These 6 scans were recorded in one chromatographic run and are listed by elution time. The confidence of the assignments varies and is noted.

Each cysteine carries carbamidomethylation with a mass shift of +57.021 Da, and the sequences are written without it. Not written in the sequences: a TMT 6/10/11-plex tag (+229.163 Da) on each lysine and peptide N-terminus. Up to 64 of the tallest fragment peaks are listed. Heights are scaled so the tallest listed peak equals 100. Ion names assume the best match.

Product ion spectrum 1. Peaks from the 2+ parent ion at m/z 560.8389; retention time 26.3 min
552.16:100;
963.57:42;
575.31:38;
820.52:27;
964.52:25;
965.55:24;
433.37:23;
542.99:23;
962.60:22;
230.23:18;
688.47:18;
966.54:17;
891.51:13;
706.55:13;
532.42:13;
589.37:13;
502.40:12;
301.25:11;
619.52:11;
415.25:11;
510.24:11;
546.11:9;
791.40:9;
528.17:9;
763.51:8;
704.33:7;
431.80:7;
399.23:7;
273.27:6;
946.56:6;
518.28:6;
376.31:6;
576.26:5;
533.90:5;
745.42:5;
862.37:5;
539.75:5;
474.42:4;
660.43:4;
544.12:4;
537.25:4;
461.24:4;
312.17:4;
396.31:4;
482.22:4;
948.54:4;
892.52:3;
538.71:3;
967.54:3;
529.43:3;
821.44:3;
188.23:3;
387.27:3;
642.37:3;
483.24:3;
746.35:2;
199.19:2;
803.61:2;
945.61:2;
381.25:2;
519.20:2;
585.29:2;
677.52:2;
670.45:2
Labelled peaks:
ion	m/z
a1	273.27
b1	301.25
y1	376.31
a2	387.27
b2	415.25
y2	433.37
a3	474.42
b3	502.40
y3	532.42
precursor-H2O++	552.16
b4	589.37
y4	619.52
a5	660.43
b5-H2O	670.45
b5	688.47
y5	706.55
b6	745.42
b6 isotope	746.35
y6	820.52
y6 isotope	821.44
Putative peptide: ANSSVGK (high, 99%)

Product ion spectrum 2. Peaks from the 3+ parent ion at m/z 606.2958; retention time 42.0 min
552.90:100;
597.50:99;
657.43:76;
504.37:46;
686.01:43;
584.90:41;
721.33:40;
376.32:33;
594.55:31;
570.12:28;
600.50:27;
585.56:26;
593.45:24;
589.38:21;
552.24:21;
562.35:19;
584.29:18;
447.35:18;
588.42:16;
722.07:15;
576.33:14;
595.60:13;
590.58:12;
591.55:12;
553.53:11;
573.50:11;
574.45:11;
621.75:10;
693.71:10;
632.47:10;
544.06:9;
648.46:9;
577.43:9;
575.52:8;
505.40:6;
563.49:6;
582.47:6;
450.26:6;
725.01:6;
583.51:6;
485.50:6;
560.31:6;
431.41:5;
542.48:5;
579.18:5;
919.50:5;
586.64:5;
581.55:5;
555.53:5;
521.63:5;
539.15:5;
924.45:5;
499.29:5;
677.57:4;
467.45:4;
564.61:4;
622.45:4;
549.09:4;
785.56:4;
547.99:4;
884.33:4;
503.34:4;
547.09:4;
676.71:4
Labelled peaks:
ion	m/z
y1	376.32
y2 or y7++	447.35
b3-H2O	499.29
y3	504.37
y3 isotope	505.40
b8-H2O++	584.29
b8++	593.45
precursor-H2O+++	600.50
b9++	621.75
y5	632.47
b10-H2O++	648.46
b10++	657.43
b11++	686.01
b12++	721.33
b6	924.45
Putative peptide: VTSCSCTCGAGAK (high, 99%)

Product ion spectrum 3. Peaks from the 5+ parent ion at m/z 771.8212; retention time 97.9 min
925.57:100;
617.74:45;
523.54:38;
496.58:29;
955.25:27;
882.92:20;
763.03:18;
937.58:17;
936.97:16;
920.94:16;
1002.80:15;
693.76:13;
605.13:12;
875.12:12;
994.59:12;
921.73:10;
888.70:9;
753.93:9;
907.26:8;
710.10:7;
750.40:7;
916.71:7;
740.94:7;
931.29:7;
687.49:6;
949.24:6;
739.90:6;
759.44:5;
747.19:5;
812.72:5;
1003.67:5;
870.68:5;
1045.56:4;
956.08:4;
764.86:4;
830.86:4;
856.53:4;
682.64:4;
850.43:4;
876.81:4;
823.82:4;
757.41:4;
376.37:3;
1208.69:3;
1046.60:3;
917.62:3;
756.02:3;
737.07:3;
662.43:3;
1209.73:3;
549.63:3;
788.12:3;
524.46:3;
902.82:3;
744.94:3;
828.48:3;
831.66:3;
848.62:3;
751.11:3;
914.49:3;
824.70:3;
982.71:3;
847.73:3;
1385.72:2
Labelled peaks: none
Putative peptide: unassigned

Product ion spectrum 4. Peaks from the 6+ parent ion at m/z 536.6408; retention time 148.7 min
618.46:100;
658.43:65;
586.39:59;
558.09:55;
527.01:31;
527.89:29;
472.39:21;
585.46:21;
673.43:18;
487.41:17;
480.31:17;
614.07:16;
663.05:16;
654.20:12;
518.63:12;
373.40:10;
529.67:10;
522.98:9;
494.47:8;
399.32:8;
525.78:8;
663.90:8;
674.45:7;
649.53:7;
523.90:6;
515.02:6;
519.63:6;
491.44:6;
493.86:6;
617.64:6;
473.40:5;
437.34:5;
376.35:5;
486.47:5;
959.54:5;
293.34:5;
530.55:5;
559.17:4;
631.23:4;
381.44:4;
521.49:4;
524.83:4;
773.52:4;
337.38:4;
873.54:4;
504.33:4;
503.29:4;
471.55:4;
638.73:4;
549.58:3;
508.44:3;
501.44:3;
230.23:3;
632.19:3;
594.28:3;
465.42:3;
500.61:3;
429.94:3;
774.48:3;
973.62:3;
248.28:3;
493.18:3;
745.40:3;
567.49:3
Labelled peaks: none
Putative peptide: unidentified

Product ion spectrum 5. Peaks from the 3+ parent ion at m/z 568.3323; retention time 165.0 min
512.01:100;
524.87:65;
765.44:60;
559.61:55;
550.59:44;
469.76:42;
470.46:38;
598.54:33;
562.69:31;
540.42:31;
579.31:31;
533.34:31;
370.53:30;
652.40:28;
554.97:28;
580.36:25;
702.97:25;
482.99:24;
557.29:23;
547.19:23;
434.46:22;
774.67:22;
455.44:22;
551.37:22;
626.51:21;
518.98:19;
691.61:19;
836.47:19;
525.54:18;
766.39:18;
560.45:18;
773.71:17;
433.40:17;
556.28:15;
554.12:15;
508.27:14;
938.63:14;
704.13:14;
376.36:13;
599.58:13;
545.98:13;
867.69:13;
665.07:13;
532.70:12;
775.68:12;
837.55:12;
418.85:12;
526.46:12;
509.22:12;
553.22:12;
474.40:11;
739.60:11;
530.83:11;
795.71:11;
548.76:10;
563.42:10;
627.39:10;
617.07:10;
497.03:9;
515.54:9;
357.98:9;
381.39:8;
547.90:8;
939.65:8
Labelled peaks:
ion	m/z
y7++	418.85
b6++	434.46
b7++	469.76
y8++	482.99
y4	508.27
y5	579.31
b9++	598.54
b4	626.51
b4 isotope	627.39
b11++	691.61
b5	739.60
y6	765.44
y6 isotope	766.39
y7	836.47
y7 isotope	837.55
b6	867.69
b7	938.63
b7 isotope	939.65
Putative peptide: VLALIQAWADAFR (high, 99%)

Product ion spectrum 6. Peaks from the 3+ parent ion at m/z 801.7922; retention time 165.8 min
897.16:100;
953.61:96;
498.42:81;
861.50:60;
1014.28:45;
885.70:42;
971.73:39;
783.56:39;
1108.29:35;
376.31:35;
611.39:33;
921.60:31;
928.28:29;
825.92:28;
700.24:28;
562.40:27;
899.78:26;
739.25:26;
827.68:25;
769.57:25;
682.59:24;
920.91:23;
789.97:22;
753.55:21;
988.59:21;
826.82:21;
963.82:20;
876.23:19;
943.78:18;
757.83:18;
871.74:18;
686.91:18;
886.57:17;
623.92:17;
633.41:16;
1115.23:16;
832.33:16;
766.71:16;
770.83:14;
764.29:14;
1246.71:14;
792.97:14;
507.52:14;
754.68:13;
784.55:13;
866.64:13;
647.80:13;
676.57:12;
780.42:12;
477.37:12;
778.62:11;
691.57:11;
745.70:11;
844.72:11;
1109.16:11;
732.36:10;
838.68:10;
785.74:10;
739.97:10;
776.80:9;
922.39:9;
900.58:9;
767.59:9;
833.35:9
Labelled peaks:
ion	m/z
y4	498.42
y9++	507.52
y5	611.39
y6	682.59
y7	753.55
y7 isotope	754.68
b11++	769.57
b12++	825.92
b13++	861.50
y8	866.64
b14++	897.16
b15++	953.61
b18++	1115.23
b8	1246.71
Putative peptide: LWEFQEAISGFLAALPLIR (fairly high, 90%)

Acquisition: The sample under study is from Homo sapiens. Proteins were digested with trypsin. Instrument and fragmentation method: Orbitrap Fusion Lumos, CID. The fragment scans are low resolution (about ±0.5 m/z).